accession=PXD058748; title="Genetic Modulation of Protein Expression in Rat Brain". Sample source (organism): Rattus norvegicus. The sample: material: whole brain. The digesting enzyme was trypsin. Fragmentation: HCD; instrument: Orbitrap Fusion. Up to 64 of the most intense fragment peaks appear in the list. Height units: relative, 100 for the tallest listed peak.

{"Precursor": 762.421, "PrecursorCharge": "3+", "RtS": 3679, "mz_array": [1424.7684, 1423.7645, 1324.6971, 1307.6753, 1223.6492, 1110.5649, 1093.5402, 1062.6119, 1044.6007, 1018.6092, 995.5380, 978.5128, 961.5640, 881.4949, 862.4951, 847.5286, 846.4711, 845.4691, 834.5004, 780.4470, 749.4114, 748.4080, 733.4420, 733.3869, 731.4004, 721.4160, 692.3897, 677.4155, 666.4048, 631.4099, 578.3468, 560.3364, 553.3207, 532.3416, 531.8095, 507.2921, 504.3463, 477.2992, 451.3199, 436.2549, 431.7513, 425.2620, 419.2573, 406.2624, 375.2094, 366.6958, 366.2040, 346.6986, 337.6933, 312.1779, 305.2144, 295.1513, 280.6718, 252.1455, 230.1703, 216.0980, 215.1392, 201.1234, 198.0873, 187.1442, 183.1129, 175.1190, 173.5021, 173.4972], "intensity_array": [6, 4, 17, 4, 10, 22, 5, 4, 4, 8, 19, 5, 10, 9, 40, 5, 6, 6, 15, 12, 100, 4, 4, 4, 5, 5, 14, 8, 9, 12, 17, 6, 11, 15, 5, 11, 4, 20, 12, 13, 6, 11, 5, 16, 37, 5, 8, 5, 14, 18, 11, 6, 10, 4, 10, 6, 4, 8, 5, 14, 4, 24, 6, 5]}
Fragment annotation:
175.1190: y1 +R
312.1779: y2 +H
425.2620: y3 +I
553.3207: y4 +Q
666.4048: y5 +L
780.4470: y6 +N
881.4949: y7 +T
995.5380: y8 +N
1110.5649: y9 +D
1223.6492: y10 +L
1324.6971: y11 +T
1423.7645: y12 +V
406.2624: b1 +[+304.2071]-T
477.2992: b2 +A
578.3468: b3 +T
692.3897: b4 +N
749.4114: b5 +G
862.4951: b6 +L
961.5640: b7 +V
1062.6119: b8 +T
295.1513: y2-NH3
978.5128: y8-NH3
1093.5402: y9-NH3
1307.6753: y11-NH3
560.3364: b3-H2O
731.4004: b5-H2O
845.4691: b6-NH3
1044.6007: b8-H2O
721.4160: a5
834.5004: a6
183.1129: internal VT-H2O
187.1442: internal TL-CO
198.0873: internal TN-H2O
201.1234: internal VT
215.1392: internal TL
216.0980: internal TN
305.2144: intact tag
846.4711: b6-NH3 iso1
1424.7684: y12 iso1
First choice: [+304.2071]-TATNGLVTLDNTNLQIHR 99%
Modifications: a TMTpro tag on the N-terminus
Elemental formula: C91[13C]7H166N28[15N]2O32
Explained intensity: 70%
Bond coverage: 17 of 17
Taxon: Rattus norvegicus
Precursor neutral mass: 2284.241 Da
Order not fixed by the main ion series: none